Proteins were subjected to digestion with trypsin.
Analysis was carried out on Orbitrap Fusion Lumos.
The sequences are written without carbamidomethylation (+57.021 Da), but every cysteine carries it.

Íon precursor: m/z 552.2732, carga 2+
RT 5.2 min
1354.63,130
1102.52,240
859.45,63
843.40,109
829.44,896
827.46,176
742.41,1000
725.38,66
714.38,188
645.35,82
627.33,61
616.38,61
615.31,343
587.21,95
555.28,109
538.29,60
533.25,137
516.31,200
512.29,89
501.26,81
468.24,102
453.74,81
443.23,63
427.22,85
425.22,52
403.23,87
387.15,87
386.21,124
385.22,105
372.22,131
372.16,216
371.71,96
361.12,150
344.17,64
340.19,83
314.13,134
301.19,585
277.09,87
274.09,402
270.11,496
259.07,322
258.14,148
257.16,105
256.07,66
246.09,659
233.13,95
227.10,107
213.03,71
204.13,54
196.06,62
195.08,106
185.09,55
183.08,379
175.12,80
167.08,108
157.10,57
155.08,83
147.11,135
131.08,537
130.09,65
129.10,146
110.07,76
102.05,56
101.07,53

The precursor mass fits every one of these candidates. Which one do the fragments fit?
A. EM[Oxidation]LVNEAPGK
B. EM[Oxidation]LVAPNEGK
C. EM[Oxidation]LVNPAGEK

Best fit: A
A count of matched b and y ions gives 9 for A, 6 for B and 6 for C.

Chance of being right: 0.99
Assignments: 102.05 a1, 129.10 y1-H2O, 130.09 y1-NH3, 147.11 y1, 204.13 y2, 259.07 b2-H2O, 277.09 b2, 301.19 y3, 372.16 b3-H2O, 372.22 y4, 501.26 y5, 615.31 y6, 714.38 y7, 827.46 y8